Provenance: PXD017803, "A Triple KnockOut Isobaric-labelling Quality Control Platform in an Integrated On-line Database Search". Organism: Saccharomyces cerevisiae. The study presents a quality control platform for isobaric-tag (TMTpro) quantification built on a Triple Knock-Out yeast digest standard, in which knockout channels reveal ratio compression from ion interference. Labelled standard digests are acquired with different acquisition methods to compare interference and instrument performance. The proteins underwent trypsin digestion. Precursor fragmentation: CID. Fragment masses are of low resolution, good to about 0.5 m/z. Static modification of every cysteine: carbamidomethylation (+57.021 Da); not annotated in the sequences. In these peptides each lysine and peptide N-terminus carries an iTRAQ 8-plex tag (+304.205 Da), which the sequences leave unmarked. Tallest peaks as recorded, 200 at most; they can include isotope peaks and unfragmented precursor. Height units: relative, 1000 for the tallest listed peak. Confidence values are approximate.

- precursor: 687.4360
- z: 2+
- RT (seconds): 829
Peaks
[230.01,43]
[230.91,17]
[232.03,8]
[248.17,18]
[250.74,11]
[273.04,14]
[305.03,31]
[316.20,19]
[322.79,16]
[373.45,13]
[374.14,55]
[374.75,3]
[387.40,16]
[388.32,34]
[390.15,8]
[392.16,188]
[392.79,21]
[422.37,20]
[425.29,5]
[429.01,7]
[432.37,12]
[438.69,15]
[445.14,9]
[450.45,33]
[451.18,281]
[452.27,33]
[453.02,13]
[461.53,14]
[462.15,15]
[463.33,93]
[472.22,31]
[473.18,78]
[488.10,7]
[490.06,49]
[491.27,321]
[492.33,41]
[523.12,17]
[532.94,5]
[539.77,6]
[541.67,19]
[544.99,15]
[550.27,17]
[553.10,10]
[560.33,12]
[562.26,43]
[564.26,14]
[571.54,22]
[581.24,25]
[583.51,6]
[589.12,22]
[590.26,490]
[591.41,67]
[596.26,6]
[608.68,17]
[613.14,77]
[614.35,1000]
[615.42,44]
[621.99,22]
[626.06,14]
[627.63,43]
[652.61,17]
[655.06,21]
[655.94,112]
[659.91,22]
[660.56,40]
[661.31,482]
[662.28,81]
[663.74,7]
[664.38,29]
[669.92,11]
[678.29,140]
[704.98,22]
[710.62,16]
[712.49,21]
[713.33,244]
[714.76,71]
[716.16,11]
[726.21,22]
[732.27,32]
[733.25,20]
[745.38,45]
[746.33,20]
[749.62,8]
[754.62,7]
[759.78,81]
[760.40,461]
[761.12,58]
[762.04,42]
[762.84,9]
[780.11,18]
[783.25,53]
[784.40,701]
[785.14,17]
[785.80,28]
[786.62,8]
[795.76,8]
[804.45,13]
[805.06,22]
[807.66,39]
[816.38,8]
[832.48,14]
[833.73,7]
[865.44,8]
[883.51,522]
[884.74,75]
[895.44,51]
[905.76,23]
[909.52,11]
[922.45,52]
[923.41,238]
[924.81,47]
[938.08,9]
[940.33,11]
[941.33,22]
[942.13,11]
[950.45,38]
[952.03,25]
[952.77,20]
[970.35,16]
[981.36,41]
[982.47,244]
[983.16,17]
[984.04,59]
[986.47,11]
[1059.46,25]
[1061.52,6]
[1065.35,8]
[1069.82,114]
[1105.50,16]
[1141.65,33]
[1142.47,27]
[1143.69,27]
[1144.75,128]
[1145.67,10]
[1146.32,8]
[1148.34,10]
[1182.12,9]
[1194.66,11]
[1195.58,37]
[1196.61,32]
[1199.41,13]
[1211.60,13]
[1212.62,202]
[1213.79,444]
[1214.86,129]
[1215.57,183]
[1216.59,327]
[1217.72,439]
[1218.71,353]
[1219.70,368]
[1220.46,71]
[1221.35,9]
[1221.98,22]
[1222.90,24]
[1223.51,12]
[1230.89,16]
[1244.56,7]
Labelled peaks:
- 392.16: b1
- 451.18: y1
- 452.27: y1+i
- 463.33: a2
- 473.18: b2-H2O
- 491.27: b2
- 492.33: b2+i
- 562.26: a3
- 590.26: b3
- 591.41: b3+i
- 614.35: y2
- 615.42: y2+i
- 661.31: b4
- 662.28: b4+i
- 678.29: prec-H2O^2
- 713.33: y3
- 760.40: b5
- 784.40: y4
- 883.51: y5
- 895.44: a6
- 923.41: b6
- 982.47: y6
Best match: SVVAVYK [confident]
Matched intensity: 51%
Protein match: Actin-related protein 2/3 complex subunit 1 (ARC40, P38328)